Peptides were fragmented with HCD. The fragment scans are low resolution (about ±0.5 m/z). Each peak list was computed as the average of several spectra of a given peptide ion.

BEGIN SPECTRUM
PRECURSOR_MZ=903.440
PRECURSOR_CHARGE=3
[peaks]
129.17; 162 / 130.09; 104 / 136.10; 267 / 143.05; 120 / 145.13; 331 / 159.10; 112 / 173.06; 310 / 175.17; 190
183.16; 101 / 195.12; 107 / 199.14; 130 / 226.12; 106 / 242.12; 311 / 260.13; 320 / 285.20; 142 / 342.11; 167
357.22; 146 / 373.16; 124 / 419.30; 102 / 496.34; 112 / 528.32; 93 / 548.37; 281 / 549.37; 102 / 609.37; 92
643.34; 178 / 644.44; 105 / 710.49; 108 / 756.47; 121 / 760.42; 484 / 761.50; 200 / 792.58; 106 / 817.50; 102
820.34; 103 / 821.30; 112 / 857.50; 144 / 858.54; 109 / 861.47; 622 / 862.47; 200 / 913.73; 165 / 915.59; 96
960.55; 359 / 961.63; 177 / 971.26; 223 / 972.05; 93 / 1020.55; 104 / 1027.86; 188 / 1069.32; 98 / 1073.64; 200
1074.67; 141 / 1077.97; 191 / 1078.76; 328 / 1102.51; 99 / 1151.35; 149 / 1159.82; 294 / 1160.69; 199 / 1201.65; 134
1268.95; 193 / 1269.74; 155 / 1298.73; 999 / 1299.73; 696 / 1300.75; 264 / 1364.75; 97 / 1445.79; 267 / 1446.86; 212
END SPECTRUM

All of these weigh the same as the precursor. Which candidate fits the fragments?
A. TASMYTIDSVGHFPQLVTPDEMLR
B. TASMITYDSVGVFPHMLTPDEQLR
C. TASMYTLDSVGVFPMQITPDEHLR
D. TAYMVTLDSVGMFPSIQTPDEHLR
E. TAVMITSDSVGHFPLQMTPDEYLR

Answer: A
Matches (b and y ions) = 20 for A, 11 for B, 11 for C, 4 for D and 5 for E.

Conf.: near certain
Interpreted peaks:
* 136.10 = Y immonium
* 145.13 = a2
* 173.06 = b2
* 175.17 = y1
* 242.12 = b3-H2O
* 260.13 = b3
* 373.16 = b4-H2O
* 419.30 = y3
* 548.37 = y4
* 549.37 = y4 iso1
* 609.37 = y16 3+
* 760.42 = y6
* 761.50 = y6 iso1
* 820.34 = y14 2+
* 861.47 = y7
* 862.47 = y7 iso1
* 913.73 = y16 2+
* 915.59 = b17-H2O 2+
* 960.55 = y8
* 961.63 = y8 iso1
* 971.26 = y17 2+
* 1027.86 = y18 2+
* 1073.64 = y9
* 1074.67 = y9 iso1
* 1077.97 = y19 2+
* 1159.82 = y20 2+
* 1201.65 = y10
* 1268.95 = y22 2+
* 1298.73 = y11
* 1299.73 = y11 iso1
* 1445.79 = y12
* 1446.86 = y12 iso1